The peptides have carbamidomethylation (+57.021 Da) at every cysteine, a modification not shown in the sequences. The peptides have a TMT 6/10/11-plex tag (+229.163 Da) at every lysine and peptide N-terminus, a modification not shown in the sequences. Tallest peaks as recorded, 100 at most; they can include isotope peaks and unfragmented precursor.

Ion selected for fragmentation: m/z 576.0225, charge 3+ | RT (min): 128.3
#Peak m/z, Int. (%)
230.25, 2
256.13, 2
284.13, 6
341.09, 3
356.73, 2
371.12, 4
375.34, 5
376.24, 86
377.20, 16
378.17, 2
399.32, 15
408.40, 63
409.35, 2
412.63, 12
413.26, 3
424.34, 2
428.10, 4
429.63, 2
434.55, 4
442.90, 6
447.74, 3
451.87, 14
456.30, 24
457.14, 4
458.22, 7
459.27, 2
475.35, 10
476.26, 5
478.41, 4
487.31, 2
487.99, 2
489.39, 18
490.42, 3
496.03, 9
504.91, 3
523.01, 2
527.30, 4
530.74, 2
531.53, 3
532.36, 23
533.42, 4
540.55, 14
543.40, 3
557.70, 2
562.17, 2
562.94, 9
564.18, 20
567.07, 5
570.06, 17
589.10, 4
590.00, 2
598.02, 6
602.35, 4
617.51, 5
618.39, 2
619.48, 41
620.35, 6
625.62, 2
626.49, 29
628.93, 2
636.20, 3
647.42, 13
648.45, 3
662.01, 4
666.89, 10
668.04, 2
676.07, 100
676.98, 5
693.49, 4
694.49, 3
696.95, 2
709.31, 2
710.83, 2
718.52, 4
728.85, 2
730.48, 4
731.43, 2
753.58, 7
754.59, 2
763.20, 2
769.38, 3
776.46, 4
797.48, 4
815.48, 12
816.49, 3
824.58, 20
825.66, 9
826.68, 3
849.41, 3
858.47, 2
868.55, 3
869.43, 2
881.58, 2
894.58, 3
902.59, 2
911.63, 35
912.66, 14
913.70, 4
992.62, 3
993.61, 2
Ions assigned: y1 at 376.24, y1 isotope at 377.20, y6-H2O 2+ at 399.32, y6 2+ at 408.40, b6 2+ at 412.63, y7 2+ at 451.87, b2 or b7 2+ at 456.30, y2 at 475.35, y8 2+ at 487.31, b8-H2O 2+ at 496.03, y3 at 532.36, y3 isotope at 533.42, b9 2+ at 540.55, b3 at 543.40, p-H2O 3+ at 570.06, b11 2+ at 626.49, y4 at 647.42, y4 isotope at 648.45, b12-H2O 2+ at 666.89, b12 2+ at 676.07, y5 at 718.52, b5 at 753.58, b5 isotope at 754.59, y6 at 815.48, y6 isotope at 816.49, b6 at 824.58, b6 isotope at 825.66, y7 at 902.59, b7 at 911.63, b7 isotope at 912.66
Sequence: LISPLASPADGVK (high, 99%)
Elemental formula: C73[13C]8H138N16[15N]2O22
Precursor error: +0.8 ppm
Share of listed intensity explained: 66%
Bond coverage: 9 of 12
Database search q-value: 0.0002
Protein match: Protein ELYS (AHCTF1, Q8WYP5)
Neutral mass: 1725.046 Da
Order not shown by the fragments: L1-S3, P4-L5

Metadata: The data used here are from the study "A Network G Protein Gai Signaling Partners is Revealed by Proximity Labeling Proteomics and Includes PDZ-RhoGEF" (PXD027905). Species sampled: Homo sapiens. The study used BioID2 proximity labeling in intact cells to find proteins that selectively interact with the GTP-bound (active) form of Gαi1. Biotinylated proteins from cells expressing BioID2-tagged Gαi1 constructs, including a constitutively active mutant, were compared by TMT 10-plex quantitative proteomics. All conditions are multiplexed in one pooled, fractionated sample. Digestion enzyme: trypsin. Instrument: Orbitrap Fusion, CID. Expect fragment mass errors of up to 0.5 m/z.